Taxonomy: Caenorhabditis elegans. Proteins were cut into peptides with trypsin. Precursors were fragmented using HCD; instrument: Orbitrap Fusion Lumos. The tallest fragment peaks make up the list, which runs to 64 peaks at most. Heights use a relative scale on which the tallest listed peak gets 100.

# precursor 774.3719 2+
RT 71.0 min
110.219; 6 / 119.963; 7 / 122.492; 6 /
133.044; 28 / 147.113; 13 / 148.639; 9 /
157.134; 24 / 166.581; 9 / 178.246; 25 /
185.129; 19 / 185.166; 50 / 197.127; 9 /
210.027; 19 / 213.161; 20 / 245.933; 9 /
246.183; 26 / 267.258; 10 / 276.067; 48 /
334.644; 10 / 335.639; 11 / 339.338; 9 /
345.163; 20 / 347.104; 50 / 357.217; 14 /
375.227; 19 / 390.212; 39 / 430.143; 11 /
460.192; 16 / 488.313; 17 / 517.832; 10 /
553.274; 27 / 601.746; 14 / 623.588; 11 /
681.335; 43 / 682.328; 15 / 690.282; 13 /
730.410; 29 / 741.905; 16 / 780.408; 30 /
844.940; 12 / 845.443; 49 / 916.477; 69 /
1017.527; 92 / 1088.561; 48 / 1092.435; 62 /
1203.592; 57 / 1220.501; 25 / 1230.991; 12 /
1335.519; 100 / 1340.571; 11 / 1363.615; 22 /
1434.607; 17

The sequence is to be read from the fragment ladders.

Precursor m/z = 774.3719, charge = 2+, neutral mass = 1546.729 Da.

y series, C-terminal residue first, counted from water plus a proton (19.018):
y1 147.113: +128.095 = K
y2 246.183: +99.070 = V
y3 375.227: +129.044 = E
y4 488.313: +113.086 = L/I
y6 730.410: +242.097 = maybe N + Q; order not shown
y7 845.443: +115.033 = D
y8 916.477: +71.034 = A
y9 1017.527: +101.050 = T
y10 1088.561: +71.034 = A
y11 1203.592: +115.031 = D
y12 1363.615: +160.023 = C(+57.02)
Subtract the last y ion from the whole peptide (MH+): 184.12 = maybe A + L/I; order not shown

b series, read from the N-terminus, starting from a proton (1.007):
b2 185.129: +184.122 = maybe A + L/I; order not shown
b3 345.163: +160.034 = C(+57.02)
b4 460.192: +115.029 = D

Result: [184.122 Da]C[+57.0215]DATAD[242.097 Da]LEVK, incomplete where a mass is shown. Any L could be I.

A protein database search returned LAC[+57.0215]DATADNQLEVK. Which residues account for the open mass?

LA weighs 184.121, for the gap of 184.122.
NQ weighs 242.102, for the gap of 242.097.
Calculated mass 1546.730 Da; observed 1546.729 Da.

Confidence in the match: near certain
Peaks accounted for: C(cam) immonium = 133.044 | y1+ = 147.113 | a2+ = 157.134 | b2+ = 185.129 | y2+ = 246.183 | b3+ = 345.163 | AC[+57.0215]D internal = 347.104 | y3-H2O+ = 357.217 | y3+ = 375.227 | b4+ = 460.192 | y4+ = 488.313 | y6+ = 730.410 | y7+ = 845.443 | y8+ = 916.477 | y9+ = 1017.527 | y10+ = 1088.561 | y11+ = 1203.592 | y12+ = 1363.615